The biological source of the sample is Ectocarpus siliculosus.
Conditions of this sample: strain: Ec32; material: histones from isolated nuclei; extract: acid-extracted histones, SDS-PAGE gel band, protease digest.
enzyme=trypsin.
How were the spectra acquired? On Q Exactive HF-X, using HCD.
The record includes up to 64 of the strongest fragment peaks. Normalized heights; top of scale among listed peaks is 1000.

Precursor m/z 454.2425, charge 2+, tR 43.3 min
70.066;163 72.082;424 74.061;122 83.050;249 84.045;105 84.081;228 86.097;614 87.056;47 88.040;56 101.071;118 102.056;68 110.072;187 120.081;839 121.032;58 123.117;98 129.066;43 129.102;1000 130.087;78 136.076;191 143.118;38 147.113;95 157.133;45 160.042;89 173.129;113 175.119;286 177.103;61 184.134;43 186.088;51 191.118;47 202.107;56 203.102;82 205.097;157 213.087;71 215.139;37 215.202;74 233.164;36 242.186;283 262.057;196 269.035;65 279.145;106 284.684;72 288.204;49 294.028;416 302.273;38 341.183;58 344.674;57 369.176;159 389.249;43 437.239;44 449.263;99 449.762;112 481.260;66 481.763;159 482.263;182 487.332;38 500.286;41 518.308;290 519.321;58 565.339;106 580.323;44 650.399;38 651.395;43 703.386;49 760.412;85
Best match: FGGQPFVR
Match confidence: 0.95
Other candidates: nothing close
Molecular formula: C43H62N12O10
Share of listed intensity explained: 28%
Bond coverage: 4 of 7
Protein: Mitochondrial carrier protein (Esi_0103_0060, D8LCG5)
Location: 103-110
Organism: Ectocarpus siliculosus
Order not shown by the fragments: G3-Q4, P5-V7
Ion assignments: 120.081 immonium F | 72.082 immonium V | 518.308 y4 | 175.119 y1 | 70.066 immonium P | 205.097 b2 | 101.071 immonium Q | 84.045 immonium Q-NH3 | 760.412 y7 | 177.103 a2 | 703.386 y6